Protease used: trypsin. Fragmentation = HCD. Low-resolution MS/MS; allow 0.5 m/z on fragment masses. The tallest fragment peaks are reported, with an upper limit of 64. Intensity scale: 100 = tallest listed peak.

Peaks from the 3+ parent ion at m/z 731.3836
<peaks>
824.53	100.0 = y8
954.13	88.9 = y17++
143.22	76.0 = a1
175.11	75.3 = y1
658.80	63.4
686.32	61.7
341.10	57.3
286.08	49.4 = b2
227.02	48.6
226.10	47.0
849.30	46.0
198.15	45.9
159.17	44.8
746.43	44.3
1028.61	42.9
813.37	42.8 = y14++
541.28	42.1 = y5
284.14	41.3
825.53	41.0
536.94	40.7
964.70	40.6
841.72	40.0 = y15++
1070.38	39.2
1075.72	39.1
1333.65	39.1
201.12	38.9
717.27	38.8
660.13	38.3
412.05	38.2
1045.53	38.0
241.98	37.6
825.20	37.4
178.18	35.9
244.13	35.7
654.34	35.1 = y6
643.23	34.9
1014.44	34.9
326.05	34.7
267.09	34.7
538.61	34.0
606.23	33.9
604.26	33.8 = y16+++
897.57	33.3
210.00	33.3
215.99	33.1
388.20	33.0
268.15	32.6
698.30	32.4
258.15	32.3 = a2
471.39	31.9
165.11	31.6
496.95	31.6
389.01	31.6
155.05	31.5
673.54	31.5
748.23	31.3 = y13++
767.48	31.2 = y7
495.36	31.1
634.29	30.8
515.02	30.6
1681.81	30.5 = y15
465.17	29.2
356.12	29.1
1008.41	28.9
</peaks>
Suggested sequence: [Carbamidomethyl]-LDPQGEYEEHLGILGPVIR
How sure: 55%
Also possible: LD[Carbamidomethyl]PQGEYEEHLGILGPVIR, 15%
The peaks do not settle the modification site.
Measured neutral mass: 2191.129 Da